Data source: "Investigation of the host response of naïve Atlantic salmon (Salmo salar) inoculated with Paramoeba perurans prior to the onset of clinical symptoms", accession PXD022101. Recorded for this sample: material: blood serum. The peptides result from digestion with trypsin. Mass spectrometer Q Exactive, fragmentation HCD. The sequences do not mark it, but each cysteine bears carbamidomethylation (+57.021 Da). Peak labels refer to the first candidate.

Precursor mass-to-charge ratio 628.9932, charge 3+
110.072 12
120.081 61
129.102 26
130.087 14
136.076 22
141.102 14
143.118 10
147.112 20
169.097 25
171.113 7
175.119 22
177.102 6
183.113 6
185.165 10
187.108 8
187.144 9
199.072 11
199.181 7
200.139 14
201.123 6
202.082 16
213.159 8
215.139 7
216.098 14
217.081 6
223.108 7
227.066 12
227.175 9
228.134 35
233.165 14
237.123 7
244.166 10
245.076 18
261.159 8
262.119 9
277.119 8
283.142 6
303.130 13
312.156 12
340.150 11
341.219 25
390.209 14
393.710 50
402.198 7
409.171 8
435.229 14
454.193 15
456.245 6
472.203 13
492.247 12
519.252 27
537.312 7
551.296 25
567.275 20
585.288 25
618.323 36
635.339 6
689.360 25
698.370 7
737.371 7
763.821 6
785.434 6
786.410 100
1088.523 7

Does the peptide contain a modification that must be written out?
No, nothing to report.

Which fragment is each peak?
internal PA-28 (141.102), internal AV-28 (143.118), internal PA (169.097), internal AV (171.113), y1 (175.119), internal IV-28 (185.165), internal VS (187.108), internal LI-28 (199.181), internal IN-28 (200.139), internal SN (202.082), internal IV (213.159), internal NT (216.098), a2 (217.081), b2-18 (227.066), internal LI (227.175), internal IN (228.134), b2 (245.076), internal SNT (303.130), b3-18 (340.150), internal INL (341.219), y3 (390.209), y7(2+) (393.710), internal VSNT (402.198), y8-18(2+) (435.229), b4-18 (454.193), internal DINL (456.245), b4 (472.203), y9-18(2+) (492.247), y4 (519.252), b5-18 (567.275), b5 (585.288), y5 (618.323), y6 (689.360), b6 (698.370), y7 (786.410), y10 (1088.523)

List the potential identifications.
EDINLIVSNTPAVENTR
Reliability: firm, 99%
Competing matches: none in contention

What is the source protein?
Alpha-2-macroglobulin (LOC106612537, A0ABM3FAY5), residues 429 to 445 (not unique: other genes encoding it, 1).

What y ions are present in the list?
y1, y3, y4, y5, y6, y7 and y10.

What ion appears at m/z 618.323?
At m/z 618.323 the ion is y5, which denotes the last 5 residues (VENTR), charge 1+.

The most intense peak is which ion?
m/z: 786.410 | Ion: y7 | Description: the last 7 residues (PAVENTR), charge 1+